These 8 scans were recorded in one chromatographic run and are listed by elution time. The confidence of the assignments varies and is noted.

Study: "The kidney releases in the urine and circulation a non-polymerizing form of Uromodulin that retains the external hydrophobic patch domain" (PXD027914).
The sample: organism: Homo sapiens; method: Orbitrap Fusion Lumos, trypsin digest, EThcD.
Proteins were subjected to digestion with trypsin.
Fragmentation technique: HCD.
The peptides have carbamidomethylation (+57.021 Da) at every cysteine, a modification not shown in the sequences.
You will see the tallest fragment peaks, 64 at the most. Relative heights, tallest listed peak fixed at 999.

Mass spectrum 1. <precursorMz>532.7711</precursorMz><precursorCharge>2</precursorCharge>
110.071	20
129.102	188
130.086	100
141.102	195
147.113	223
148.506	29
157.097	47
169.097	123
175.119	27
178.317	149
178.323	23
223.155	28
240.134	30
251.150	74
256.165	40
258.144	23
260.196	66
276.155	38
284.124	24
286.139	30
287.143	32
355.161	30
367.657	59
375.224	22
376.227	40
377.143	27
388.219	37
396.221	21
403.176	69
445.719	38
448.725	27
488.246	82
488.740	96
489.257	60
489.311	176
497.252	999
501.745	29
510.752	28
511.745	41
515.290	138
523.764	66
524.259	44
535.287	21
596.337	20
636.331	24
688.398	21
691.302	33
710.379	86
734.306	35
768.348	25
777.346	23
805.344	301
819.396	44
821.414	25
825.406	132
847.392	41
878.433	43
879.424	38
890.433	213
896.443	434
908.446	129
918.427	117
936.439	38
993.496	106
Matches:
- GVSGQTFGPSK - medium, 80%
- anything else - very low, 20%
Explained peaks:
110.071	20 ?
129.102	188 a2
130.086	100 y1-NH3
141.102	195 ?
147.113	223 y1
148.506	29 ?
157.097	47 b2
169.097	123 ?
175.119	27 ?
178.317	149 ?
178.323	23 ?
223.155	28 ?
240.134	30 ?
251.150	74 ?
256.165	40 ?
258.144	23 ?
260.196	66 ?
276.155	38 ?
284.124	24 ?
286.139	30 ?
287.143	32 ?
355.161	30 ?
367.657	59 ?
375.224	22 ?
376.227	40 ?
377.143	27 ?
388.219	37 y4
396.221	21 ?
403.176	69 ?
445.719	38 y9-H2O^2+
448.725	27 ?
488.246	82 ?
488.740	96 ?
489.257	60 ?
489.311	176 ?
497.252	999 ?
501.745	29 ?
510.752	28 ?
511.745	41 ?
515.290	138 ?
523.764	66 p-H2O^2+
524.259	44 p-NH3^2+
535.287	21 y5
596.337	20 ?
636.331	24 y6
688.398	21 ?
691.302	33 ?
710.379	86 ?
734.306	35 ?
768.348	25 ?
777.346	23 ?
805.344	301 ?
819.396	44 ?
821.414	25 y8
825.406	132 ?
847.392	41 ?
878.433	43 ?
879.424	38 ?
890.433	213 y9-H2O
896.443	434 ?
908.446	129 y9
918.427	117 b10
936.439	38 ?
993.496	106 ?

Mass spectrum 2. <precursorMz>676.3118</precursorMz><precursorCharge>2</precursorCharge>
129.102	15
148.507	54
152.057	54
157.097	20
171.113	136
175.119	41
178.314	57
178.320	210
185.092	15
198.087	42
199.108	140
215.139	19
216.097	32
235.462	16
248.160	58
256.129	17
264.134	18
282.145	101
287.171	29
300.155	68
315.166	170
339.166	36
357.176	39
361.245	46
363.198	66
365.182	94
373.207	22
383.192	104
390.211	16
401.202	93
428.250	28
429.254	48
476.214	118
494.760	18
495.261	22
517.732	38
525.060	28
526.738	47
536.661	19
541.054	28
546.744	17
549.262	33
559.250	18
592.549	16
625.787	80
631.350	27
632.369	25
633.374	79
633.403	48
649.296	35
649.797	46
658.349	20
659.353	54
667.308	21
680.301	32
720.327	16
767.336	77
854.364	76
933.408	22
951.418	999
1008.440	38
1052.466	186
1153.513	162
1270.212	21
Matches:
- TPTTPSSMADSTR - high, 99%
Explained peaks:
129.102	15 ?
148.507	54 ?
152.057	54 ?
157.097	20 int(PS-CO)
171.113	136 a2
175.119	41 y1
178.314	57 ?
178.320	210 ?
185.092	15 int(PS)
198.087	42 ?
199.108	140 b2
215.139	19 ?
216.097	32 ?
235.462	16 ?
248.160	58 ?
256.129	17 ?
264.134	18 ?
282.145	101 b3-H2O
287.171	29 ?
300.155	68 b3
315.166	170 ?
339.166	36 ?
357.176	39 ?
361.245	46 ?
363.198	66 y3
365.182	94 ?
373.207	22 a4
383.192	104 b4-H2O
390.211	16 ?
401.202	93 b4
428.250	28 ?
429.254	48 ?
476.214	118 y9^2+
494.760	18 ?
495.261	22 ?
517.732	38 y10-H2O^2+
525.060	28 ?
526.738	47 y10^2+
536.661	19 ?
541.054	28 ?
546.744	17 ?
549.262	33 y5
559.250	18 ?
592.549	16 ?
625.787	80 y12^2+
631.350	27 ?
632.369	25 ?
633.374	79 ?
633.403	48 ?
649.296	35 ?
649.797	46 ?
658.349	20 ?
659.353	54 ?
667.308	21 p-H2O^2+
680.301	32 y6
720.327	16 ?
767.336	77 y7
854.364	76 y8
933.408	22 y9-H2O
951.418	999 y9
1008.440	38 ?
1052.466	186 y10
1153.513	162 y11
1270.212	21 ?

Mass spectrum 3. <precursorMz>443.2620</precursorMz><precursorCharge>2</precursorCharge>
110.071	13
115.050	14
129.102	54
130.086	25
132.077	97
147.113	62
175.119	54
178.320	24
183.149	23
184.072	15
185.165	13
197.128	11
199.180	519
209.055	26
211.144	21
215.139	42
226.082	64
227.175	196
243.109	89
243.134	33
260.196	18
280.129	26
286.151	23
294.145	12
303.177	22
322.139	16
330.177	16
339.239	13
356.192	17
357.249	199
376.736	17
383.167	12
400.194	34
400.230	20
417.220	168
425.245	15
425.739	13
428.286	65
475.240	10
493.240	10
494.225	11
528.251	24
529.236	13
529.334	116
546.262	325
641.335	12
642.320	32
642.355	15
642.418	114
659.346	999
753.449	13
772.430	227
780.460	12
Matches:
- LLLENQR - fairly high, 95%
Explained peaks:
110.071	13 ?
115.050	14 ?
129.102	54 ?
130.086	25 ?
132.077	97 ?
147.113	62 ?
175.119	54 y1
178.320	24 ?
183.149	23 ?
184.072	15 ?
185.165	13 ?
197.128	11 ?
199.180	519 a2
209.055	26 ?
211.144	21 ?
215.139	42 int(LE-CO)
226.082	64 ?
227.175	196 b2
243.109	89 ?
243.134	33 int(LE)
260.196	18 ?
280.129	26 ?
286.151	23 y2-NH3
294.145	12 ?
303.177	22 y2
322.139	16 ?
330.177	16 y5^2+
339.239	13 ?
356.192	17 ?
357.249	199 ?
376.736	17 ?
383.167	12 ?
400.194	34 y3-NH3
400.230	20 ?
417.220	168 y3
425.245	15 ?
425.739	13 ?
428.286	65 ?
475.240	10 ?
493.240	10 ?
494.225	11 ?
528.251	24 y4-H2O
529.236	13 y4-NH3
529.334	116 ?
546.262	325 y4
641.335	12 y5-H2O
642.320	32 y5-NH3
642.355	15 ?
642.418	114 ?
659.346	999 y5
753.449	13 ?
772.430	227 y6
780.460	12 ?
Another precursor seems to contribute: NQLTAPLK (2+, m/z 442.76): y1 147.113, b2 243.109, y2 260.196, b3 356.192, y3 357.249, y4 428.286, y5 529.334, y6 642.418

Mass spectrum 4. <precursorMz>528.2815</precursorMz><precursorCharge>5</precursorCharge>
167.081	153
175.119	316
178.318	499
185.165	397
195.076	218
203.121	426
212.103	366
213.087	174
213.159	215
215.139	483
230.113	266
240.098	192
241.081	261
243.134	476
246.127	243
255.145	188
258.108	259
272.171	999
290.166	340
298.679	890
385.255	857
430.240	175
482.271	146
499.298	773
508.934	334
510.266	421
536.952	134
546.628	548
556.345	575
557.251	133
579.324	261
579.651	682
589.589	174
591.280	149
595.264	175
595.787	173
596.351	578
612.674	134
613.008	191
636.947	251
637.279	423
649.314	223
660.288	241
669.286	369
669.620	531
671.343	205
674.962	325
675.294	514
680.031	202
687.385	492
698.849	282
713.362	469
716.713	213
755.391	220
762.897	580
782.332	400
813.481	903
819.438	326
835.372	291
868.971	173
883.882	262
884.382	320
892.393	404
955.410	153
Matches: no confident match

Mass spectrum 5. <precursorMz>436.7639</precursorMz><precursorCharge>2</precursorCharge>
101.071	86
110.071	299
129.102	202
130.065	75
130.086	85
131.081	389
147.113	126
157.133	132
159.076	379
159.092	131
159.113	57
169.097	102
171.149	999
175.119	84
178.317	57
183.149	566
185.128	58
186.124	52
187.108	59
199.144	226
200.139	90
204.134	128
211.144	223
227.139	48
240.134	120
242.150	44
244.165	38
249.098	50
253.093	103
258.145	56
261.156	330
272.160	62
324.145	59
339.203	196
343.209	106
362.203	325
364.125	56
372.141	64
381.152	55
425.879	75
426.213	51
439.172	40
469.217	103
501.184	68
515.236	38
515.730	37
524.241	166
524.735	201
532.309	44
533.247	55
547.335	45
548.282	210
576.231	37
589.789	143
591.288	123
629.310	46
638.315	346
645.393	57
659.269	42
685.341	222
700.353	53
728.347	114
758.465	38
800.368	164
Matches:
- NIIAVASGK - fairly high, 90%
Explained peaks:
101.071	86 ?
110.071	299 ?
129.102	202 y1-H2O
130.065	75 ?
130.086	85 y1-NH3
131.081	389 ?
147.113	126 y1
157.133	132 ?
159.076	379 ?
159.092	131 ?
159.113	57 ?
169.097	102 ?
171.149	999 ?
175.119	84 ?
178.317	57 ?
183.149	566 ?
185.128	58 ?
186.124	52 y2-H2O
187.108	59 y2-NH3
199.144	226 ?
200.139	90 a2
204.134	128 y2
211.144	223 ?
227.139	48 ?
240.134	120 ?
242.150	44 ?
244.165	38 ?
249.098	50 ?
253.093	103 ?
258.145	56 y6-NH3^2+
261.156	330 ?
272.160	62 ?
324.145	59 ?
339.203	196 ?
343.209	106 ?
362.203	325 y4
364.125	56 ?
372.141	64 ?
381.152	55 ?
425.879	75 ?
426.213	51 ?
439.172	40 ?
469.217	103 ?
501.184	68 ?
515.236	38 ?
515.730	37 ?
524.241	166 ?
524.735	201 ?
532.309	44 y6
533.247	55 ?
547.335	45 ?
548.282	210 ?
576.231	37 ?
589.789	143 ?
591.288	123 ?
629.310	46 ?
638.315	346 ?
645.393	57 y7
659.269	42 ?
685.341	222 ?
700.353	53 ?
728.347	114 ?
758.465	38 ?
800.368	164 ?

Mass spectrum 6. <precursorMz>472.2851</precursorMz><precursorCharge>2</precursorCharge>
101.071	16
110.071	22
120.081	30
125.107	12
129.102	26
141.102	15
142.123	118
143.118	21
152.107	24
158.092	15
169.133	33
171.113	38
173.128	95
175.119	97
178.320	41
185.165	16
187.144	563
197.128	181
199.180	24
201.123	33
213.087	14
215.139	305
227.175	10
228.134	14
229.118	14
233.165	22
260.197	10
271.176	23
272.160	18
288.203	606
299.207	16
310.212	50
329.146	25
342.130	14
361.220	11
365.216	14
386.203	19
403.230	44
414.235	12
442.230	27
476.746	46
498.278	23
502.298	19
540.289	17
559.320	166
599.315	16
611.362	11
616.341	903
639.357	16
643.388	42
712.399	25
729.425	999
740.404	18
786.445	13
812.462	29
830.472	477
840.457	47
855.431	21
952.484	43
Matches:
- ITLGGVDLR - low, 45%
- ITLGGVDIR - low, 45%
Mass alone cannot separate the I and L versions.
Explained peaks (first sequence):
101.071	16 ?
110.071	22 ?
120.081	30 ?
125.107	12 ?
129.102	26 ?
141.102	15 ?
142.123	118 ?
143.118	21 int(LG-CO)
152.107	24 ?
158.092	15 y1-NH3
169.133	33 ?
171.113	38 int(LG)
173.128	95 ?
175.119	97 y1
178.320	41 ?
185.165	16 ?
187.144	563 a2
197.128	181 b2-H2O
199.180	24 ?
201.123	33 int(DL-CO)
213.087	14 ?
215.139	305 b2
227.175	10 ?
228.134	14 int(LGG)
229.118	14 int(DL)
233.165	22 ?
260.197	10 ?
271.176	23 y2-NH3
272.160	18 int(TLG)
288.203	606 y2
299.207	16 ?
310.212	50 b3-H2O
329.146	25 int(GGVD)
342.130	14 ?
361.220	11 ?
365.216	14 y7^2+
386.203	19 y3-NH3
403.230	44 y3
414.235	12 ?
442.230	27 ?
476.746	46 ?
498.278	23 ?
502.298	19 y4
540.289	17 ?
559.320	166 y5
599.315	16 y6-NH3
611.362	11 ?
616.341	903 y6
639.357	16 ?
643.388	42 ?
712.399	25 y7-NH3
729.425	999 y7
740.404	18 ?
786.445	13 ?
812.462	29 y8-H2O
830.472	477 y8
840.457	47 ?
855.431	21 ?
952.484	43 ?

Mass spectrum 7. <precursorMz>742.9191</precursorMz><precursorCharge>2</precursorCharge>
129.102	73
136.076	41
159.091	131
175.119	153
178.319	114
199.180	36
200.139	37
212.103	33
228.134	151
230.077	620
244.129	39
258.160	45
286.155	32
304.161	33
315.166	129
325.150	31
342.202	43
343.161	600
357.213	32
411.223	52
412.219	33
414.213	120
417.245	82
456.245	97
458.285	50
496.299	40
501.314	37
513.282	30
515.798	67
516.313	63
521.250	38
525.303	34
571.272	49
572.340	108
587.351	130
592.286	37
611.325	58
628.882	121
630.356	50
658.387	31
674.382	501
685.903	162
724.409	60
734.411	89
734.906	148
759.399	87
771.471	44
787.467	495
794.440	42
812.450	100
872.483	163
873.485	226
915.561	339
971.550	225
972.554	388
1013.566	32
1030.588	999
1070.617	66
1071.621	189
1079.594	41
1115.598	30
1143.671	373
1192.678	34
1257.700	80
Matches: no confident match
Part of the spectrum fits: DNLIDKLSAVLER (2+, m/z 743.42): y1 175.119, b2 230.077, y2 304.161, b3 343.161, y3 417.245, b4 456.245, y4 516.313, b5 571.272, y5 587.351, y6 674.382, y7 787.467, b7 812.450, y8 915.561, y9 1030.588, y10 1143.671

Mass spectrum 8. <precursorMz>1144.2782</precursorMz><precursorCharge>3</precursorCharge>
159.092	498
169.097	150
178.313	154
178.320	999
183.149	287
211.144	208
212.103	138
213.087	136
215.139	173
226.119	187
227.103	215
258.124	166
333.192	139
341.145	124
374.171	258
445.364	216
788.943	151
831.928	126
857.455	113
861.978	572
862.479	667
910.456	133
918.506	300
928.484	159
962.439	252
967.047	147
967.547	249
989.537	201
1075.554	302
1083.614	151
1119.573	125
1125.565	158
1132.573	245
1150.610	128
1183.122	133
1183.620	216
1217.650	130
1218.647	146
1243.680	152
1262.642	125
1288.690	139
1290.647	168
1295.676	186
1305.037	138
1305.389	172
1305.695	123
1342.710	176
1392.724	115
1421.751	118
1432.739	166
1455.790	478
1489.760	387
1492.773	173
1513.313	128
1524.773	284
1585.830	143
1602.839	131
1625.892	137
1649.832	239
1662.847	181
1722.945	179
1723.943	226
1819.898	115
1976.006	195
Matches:
- KASQNTLNAFGPLLPEFLGGSADLAGSNLTLWK - fairly high, 90%
Explained peaks:
159.092	498 imm(W)
169.097	150 ?
178.313	154 ?
178.320	999 ?
183.149	287 ?
211.144	208 ?
212.103	138 ?
213.087	136 ?
215.139	173 ?
226.119	187 ?
227.103	215 ?
258.124	166 ?
333.192	139 y2
341.145	124 ?
374.171	258 int(PEF)
445.364	216 ?
788.943	151 ?
831.928	126 ?
857.455	113 b8
861.978	572 ?
862.479	667 ?
910.456	133 ?
918.506	300 y8
928.484	159 b9
962.439	252 ?
967.047	147 ?
967.547	249 ?
989.537	201 y9
1075.554	302 b10
1083.614	151 ?
1119.573	125 ?
1125.565	158 ?
1132.573	245 b11
1150.610	128 ?
1183.122	133 ?
1183.620	216 ?
1217.650	130 y11
1218.647	146 y11 M+1
1243.680	152 ?
1262.642	125 ?
1288.690	139 y12
1290.647	168 ?
1295.676	186 ?
1305.037	138 ?
1305.389	172 ?
1305.695	123 ?
1342.710	176 b13
1392.724	115 y27-NH3^2+
1421.751	118 ?
1432.739	166 y14
1455.790	478 b14
1489.760	387 y15
1492.773	173 ?
1513.313	128 ?
1524.773	284 ?
1585.830	143 y16-NH3
1602.839	131 y16
1625.892	137 ?
1649.832	239 ?
1662.847	181 ?
1722.945	179 ?
1723.943	226 ?
1819.898	115 ?
1976.006	195 y19